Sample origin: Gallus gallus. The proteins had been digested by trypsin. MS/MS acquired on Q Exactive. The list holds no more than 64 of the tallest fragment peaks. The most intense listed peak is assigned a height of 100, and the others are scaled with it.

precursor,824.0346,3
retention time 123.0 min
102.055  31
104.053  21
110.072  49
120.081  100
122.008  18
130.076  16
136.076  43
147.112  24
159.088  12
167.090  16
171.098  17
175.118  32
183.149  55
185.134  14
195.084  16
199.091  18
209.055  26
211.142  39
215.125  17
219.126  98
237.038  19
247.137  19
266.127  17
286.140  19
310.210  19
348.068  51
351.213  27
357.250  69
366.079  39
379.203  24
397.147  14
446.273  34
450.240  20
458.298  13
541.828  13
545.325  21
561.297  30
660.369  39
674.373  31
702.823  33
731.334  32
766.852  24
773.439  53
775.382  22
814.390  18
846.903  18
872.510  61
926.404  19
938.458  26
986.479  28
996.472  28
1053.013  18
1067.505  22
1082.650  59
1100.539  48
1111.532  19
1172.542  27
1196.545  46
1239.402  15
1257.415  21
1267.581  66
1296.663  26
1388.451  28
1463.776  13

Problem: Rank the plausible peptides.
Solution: C[+45.9877]SEIC[+45.9877]GANHSYMPIVVESTPLK 0.99

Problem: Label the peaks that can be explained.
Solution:
357.250,y3
872.510,y8
1082.650,y10
773.439,y7
348.068,b3-H2O
110.072,imm. H
136.076,imm. Y
366.079,b3
674.373,y6
102.055,imm. E
1388.451,b12
996.472,y18++
147.112,y1
104.053,imm. M
1257.415,b11
545.325,y5
286.140,internal STP
310.210,internal PIV
237.038,b2
122.008,a1
1053.013,y19++
1239.402,b11-H2O
541.828,y10++
1463.776,y13
458.298,y4